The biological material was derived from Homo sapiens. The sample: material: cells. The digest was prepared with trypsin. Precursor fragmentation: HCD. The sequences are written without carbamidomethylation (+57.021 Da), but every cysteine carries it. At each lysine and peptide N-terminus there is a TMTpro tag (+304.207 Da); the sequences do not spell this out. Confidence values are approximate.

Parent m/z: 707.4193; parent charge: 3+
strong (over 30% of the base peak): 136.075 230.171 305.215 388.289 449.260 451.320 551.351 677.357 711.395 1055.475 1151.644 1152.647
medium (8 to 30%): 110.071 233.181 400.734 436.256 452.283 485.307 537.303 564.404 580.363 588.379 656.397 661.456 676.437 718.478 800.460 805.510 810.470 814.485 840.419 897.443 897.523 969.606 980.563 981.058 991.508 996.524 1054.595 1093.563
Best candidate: MTKPPFVMEK (99%)
Calculated mass: 2119.2355 Da; Intensity explained: 34%; Bonds covered: 7 of 9; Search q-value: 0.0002; Source protein: Mitogen-activated protein kinase kinase kinase 20 (MAP3K20, Q9NYL2); Residues: 490-499; Precursor neutral mass: 2119.236 Da; Order not shown by the fragments: P5-F6, V7-M8
What each peak is: 305.215 = whole tag, 436.256 = b1, 451.320 = y1, 485.307 = b3^2+, 537.303 = b2, 580.363 = y2, 810.470 = y4, 969.606 = b3, 1054.595 = y6, 1151.644 = y7, 1152.647 = y7 isotope